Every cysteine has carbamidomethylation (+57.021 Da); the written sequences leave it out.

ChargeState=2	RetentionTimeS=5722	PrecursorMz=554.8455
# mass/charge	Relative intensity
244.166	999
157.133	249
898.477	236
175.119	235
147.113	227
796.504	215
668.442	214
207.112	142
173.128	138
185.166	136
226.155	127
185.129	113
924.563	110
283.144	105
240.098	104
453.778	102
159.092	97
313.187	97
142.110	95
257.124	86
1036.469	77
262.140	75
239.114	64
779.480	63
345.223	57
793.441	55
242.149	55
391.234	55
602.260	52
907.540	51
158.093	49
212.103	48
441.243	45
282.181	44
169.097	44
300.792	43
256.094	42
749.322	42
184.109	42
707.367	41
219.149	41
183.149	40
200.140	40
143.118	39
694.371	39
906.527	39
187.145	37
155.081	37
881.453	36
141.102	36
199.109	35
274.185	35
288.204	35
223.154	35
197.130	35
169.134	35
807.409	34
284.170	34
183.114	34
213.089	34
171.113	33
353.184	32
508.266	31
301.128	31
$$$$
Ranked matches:
#1 ALQQLPLAVR (99%)
Modifications: none
Theoretical neutral mass: 1107.6764 Da
Error: +0.0 ppm
Species: Rattus norvegicus
Residues the ladder does not order: A1-L2, L5-L7
Annotation: 175.12 is y1, 274.19 is y2, 345.22 is y3, 668.44 is y6, 796.50 is y7, 924.56 is y8, 185.13 is b2, 313.19 is b3, 441.24 is b4, 158.09 is y1-NH3, 779.48 is y7-NH3, 907.54 is y8-NH3, 157.13 is a2, 282.18 is PLA internal

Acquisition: organism=Rattus norvegicus. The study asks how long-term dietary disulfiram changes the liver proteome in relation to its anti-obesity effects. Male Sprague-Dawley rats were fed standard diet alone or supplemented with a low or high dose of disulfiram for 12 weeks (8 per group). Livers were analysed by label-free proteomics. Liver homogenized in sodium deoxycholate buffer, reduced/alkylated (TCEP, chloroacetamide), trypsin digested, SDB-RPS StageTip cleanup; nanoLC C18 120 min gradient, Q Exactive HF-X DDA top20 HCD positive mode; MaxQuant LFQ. Conditions of this sample: strain: Sprague-Dawley; material: liver; treatment: disulfiram; dose: 100 mg/kg body weight; medium: standard diet; time: 12 weeks. Protein digestion was performed with trypsin. Ion dissociation was performed by HCD.